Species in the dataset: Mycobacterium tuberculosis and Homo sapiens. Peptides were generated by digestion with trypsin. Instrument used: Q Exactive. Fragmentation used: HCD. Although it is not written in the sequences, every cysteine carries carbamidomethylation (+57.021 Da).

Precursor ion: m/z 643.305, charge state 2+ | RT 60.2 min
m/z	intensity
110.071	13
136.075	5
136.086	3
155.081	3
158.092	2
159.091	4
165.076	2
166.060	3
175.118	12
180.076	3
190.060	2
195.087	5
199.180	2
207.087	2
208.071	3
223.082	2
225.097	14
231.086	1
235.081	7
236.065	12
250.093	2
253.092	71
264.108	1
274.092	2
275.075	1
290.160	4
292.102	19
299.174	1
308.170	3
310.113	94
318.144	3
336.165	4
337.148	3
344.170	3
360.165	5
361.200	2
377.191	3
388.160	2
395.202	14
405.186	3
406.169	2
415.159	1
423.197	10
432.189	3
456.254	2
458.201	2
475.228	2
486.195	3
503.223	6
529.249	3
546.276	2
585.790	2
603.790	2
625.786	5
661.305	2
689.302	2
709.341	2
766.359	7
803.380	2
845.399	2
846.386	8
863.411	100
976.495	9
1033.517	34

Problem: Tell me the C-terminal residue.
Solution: That is arginine (R).

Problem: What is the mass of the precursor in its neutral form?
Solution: Evaluating 2 × (m/z − 1.00728) gives 1284.595 Da.

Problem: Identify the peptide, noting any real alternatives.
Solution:
#1 DHGLPGYNAWR	0.99

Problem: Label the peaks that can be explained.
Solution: 175.118 is y1, 361.200 is y2, 546.276 is y4, 709.341 is y5, 766.359 is y6, 863.411 is y7, 976.495 is y8, 1033.517 is y9, 585.790 is y10++, 253.092 is b2, 310.113 is b3, 423.197 is b4, 158.092 is y1-NH3, 344.170 is y2-NH3, 529.249 is y4-NH3, 846.386 is y7-NH3, 235.081 is b2-H2O, 292.102 is b3-H2O, 405.186 is b4-H2O, 225.097 is a2, 395.202 is a4, 155.081 is internal-PG, 195.087 is internal-HG, 308.170 is internal-HGL, 318.144 is internal-PGY, 406.169 is internal-GYNA, 503.223 is internal-PGYNA, 689.302 is internal-PGYNAW, 110.071 is Imm-H, 136.075 is Imm-Y, 159.091 is Imm-W

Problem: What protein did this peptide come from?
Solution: Eosinophil peroxidase (EPX, P11678, Homo sapiens), residues 565 to 575; it is shared, with other genes numbering 1.

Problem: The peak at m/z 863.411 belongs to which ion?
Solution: The peak at m/z 863.411 comes from y7, that is, the last 7 residues (PGYNAWR), charge 1+.

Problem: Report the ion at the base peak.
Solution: mz=863.411; ion=y7; description=the last 7 residues (PGYNAWR), charge 1+

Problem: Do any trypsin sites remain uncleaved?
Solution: It has none.